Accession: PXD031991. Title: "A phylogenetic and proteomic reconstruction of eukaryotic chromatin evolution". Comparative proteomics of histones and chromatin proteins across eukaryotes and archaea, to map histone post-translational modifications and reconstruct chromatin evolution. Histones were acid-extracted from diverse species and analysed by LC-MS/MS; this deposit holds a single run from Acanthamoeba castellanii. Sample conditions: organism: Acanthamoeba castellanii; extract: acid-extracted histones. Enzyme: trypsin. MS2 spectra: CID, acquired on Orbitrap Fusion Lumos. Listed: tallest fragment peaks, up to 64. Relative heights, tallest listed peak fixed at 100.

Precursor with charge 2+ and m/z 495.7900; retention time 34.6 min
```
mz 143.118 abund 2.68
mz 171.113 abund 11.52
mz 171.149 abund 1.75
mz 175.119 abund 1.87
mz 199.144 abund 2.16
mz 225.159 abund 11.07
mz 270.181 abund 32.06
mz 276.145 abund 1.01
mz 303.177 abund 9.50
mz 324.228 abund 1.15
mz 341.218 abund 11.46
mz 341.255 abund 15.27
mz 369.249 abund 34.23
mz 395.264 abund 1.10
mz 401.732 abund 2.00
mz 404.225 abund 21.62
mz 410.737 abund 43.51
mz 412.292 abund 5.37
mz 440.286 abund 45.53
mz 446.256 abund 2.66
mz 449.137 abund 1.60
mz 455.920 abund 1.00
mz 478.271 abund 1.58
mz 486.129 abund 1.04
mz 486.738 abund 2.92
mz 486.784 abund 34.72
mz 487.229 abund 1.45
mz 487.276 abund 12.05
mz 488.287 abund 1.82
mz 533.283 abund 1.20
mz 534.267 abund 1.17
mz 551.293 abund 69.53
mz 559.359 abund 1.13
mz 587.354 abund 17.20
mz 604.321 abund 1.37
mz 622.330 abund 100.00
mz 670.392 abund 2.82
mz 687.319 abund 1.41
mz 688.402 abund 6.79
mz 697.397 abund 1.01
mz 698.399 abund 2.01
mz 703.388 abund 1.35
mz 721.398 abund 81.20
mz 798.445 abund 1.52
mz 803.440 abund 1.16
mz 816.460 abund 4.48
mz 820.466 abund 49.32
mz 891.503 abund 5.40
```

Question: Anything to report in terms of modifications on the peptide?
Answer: The answer is no.

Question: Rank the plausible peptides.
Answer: VAVVAFTQR - 99%

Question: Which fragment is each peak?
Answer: y5 (622.330); y6 (721.398); y4 (551.293); y7 (820.466); b5 (440.286); y7(2+) (410.737); precursor-18(2+) (486.784); b4 (369.249); b3 (270.181); y3 (404.225); b6 (587.354); a4 (341.255); precursor-17(2+) (487.276); b2 (171.113); internal-AVVA (341.218); y2 (303.177); b7 (688.402); y8 (891.503); a5 (412.292); b8 (816.460); b7-18 (670.392); a2 (143.118); y8(2+) (446.256); internal-VV (199.144); y7-18(2+) (401.732); y1 (175.119); internal-VV-28 (171.149); b8-18 (798.445); y5-18 (604.321); y6-18 (703.388); y4-18 (533.283); y4-17 (534.267); y7-17 (803.440); a6 (559.359)